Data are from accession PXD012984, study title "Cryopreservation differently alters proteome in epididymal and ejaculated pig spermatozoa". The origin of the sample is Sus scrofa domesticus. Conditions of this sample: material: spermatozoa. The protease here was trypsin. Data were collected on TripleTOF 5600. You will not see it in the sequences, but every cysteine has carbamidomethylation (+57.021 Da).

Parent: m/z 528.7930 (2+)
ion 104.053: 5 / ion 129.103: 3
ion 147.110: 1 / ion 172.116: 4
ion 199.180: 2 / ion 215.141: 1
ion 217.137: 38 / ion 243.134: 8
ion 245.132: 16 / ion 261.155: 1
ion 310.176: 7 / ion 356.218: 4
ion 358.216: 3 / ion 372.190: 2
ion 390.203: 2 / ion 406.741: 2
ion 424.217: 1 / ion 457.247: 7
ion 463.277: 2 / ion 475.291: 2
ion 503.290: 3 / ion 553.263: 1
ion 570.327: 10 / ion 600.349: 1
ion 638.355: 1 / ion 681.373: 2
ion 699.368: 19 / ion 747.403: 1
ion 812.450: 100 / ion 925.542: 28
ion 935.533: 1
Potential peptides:
1) MLLELFYK	confident, 99%
Error: -1.0 ppm; Share of listed intensity explained: 94%; Bonds covered: 6 of 7; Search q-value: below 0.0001; Protein: Glutathione S-transferase omega (GSTO2, A0A8D0NJ13); Organism: Sus scrofa; Order taken from the database: Y7-K8
Fragment annotation:
310.176 → y2
457.247 → y3
570.327 → y4
699.368 → y5
812.450 → y6
925.542 → y7
463.277 → y7²⁺
245.132 → b2
358.216 → b3
600.349 → b5
747.403 → b6
129.103 → y1-H2O
681.373 → y5-H2O
217.137 → a2
215.141 → internal LE-CO
243.134 → internal LE
356.218 → internal LLE
372.190 → internal ELF-H2O
390.203 → internal ELF
503.290 → internal LELF
553.263 → internal ELFY
104.053 → imm(M)